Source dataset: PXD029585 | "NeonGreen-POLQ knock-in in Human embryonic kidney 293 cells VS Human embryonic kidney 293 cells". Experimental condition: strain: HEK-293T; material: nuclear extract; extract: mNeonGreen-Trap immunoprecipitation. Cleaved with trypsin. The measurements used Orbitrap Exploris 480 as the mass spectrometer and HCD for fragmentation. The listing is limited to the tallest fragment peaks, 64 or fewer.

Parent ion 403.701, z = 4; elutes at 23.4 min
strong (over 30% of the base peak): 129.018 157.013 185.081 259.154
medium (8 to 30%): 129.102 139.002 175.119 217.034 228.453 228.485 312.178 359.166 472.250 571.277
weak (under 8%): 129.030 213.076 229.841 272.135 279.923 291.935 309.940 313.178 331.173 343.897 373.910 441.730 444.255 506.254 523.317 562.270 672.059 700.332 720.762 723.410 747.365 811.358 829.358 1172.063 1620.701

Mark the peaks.
175.119 y1 +R, 312.178 y2 +H, 441.730 y7++, 506.254 y8++ +E, 272.135 b2 +RD, 359.166 b3 +S, 472.250 b4 +L, 331.173 a3, 444.255 a4

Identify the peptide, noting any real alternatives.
{"RDSLEEGELRDHR": 0.99}